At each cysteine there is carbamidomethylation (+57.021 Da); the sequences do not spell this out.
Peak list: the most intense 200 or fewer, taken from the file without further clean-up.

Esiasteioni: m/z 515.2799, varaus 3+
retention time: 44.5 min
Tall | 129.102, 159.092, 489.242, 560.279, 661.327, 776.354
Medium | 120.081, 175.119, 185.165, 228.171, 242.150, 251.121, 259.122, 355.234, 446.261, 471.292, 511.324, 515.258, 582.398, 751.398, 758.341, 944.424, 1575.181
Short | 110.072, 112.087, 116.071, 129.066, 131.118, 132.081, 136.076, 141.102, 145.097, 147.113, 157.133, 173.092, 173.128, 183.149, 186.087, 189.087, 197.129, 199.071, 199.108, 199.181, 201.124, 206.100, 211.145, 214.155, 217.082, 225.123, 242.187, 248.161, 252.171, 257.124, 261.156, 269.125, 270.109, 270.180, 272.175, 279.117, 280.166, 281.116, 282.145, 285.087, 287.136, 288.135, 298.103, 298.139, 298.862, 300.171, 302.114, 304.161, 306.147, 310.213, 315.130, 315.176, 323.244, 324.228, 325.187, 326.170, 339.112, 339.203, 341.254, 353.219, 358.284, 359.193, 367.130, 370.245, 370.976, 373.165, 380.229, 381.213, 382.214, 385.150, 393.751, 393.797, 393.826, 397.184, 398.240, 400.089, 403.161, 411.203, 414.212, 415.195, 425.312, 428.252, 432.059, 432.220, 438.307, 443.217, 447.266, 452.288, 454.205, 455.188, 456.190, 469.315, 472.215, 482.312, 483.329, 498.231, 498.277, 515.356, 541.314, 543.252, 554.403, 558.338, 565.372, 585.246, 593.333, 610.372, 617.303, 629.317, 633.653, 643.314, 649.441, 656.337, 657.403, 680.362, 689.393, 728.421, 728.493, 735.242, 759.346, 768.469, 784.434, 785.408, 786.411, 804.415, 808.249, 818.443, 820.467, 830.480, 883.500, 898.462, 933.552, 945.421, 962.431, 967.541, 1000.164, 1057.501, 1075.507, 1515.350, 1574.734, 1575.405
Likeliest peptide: VKIQIWDTAGQER (about even, 50%) or VKLQIWDTAGQER (about even, 50%)
The sequence fits with Ile and with Leu.
Fragment ions under the best match: y1 +R 175.119; y2 +E 304.161; y3 +Q 432.220; y4 +G 489.242; y5 +A 560.279; y6 +T 661.327; y7 +D 776.354; y8 +W 962.431; y9 +I 1075.507; b2 +VK 228.171; b3 +I 341.254; b4 +Q 469.315; b5 +I 582.398; b6 +W 768.469; b7 +D 883.500; y2-NH3 287.136; y3-H2O 414.212; y3-NH3 415.195; y4-NH3 472.215; y5-NH3 543.252; y6-H2O 643.314; y7-H2O 758.341; y8-H2O 944.424; y9-H2O 1057.501; b2-NH3 211.145; b3-H2O 323.244; b3-NH3 324.228; b4-NH3 452.288; b5-NH3 565.372; a5 554.403; AG internal 129.066; TA-CO internal 145.097; TA internal 173.092; GQ internal 186.087; DT-CO internal 189.087; DT-H2O internal 199.071; IQ-CO internal 214.155; DT internal 217.082; IQ internal 242.150; KI internal 242.187; AGQ internal 257.124; IW-CO internal 272.175; IW internal 300.171; WD internal 302.114; GQE internal 315.130; IQI internal 355.234; KIQ internal 370.245; WDT-H2O internal 385.150; WDT internal 403.161; KIQI internal 483.329; IQIW internal 541.314; immonium R-NH3 112.087; immonium W 159.092; y7-H2O M+1 759.346; y8-H2O M+1 945.421

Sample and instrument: Material from Schistosoma mansoni was analysed. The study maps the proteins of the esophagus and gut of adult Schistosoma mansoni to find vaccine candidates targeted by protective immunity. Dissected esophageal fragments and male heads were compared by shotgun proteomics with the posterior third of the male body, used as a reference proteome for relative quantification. Enzyme used for proteolysis: trypsin.